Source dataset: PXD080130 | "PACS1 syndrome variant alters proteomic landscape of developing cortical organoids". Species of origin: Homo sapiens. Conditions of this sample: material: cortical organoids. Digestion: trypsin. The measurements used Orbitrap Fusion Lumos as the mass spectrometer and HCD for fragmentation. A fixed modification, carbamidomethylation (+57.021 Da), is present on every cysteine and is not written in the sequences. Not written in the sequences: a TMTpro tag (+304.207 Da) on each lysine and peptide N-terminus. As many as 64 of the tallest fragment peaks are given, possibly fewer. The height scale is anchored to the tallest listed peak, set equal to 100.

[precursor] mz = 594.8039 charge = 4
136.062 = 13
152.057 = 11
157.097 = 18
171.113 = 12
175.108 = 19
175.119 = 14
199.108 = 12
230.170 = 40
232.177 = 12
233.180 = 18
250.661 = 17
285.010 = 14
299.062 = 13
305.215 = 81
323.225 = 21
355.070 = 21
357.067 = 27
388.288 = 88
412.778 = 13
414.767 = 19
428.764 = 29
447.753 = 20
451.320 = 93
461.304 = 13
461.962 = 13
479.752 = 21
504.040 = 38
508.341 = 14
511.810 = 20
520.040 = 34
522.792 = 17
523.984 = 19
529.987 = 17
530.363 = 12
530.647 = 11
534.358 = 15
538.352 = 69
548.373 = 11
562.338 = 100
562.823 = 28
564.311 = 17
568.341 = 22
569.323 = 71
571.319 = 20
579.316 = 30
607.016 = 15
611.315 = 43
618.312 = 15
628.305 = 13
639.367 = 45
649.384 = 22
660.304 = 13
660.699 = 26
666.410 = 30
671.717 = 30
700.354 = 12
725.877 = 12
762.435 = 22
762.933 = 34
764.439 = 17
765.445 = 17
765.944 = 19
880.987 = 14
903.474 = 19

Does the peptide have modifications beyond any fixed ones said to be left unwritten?
Yes. Modification entry: phosphorylation on S3 and oxidation on M6.

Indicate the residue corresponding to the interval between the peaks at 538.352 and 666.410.
Taking the difference yields 128.058, in agreement with glutamine (Q), residue mass 128.059.

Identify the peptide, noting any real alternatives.
SKS[Phospho]EDM[Oxidation]DNVQSK
Match confidence: 85%
Runners-up: S[Phospho]KSEDM[Oxidation]DNVQSK (15%)

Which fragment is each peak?
451.320 -> y1 | 305.215 -> whole tag | 569.323 -> b5-H3PO4²⁺ | 538.352 -> y2 | 666.410 -> y3 | 649.384 -> y3-NH3 | 511.810 -> b4-H3PO4²⁺ | 618.312 -> b5²⁺ | 412.778 -> b2²⁺ | 700.354 -> b7-H3PO4²⁺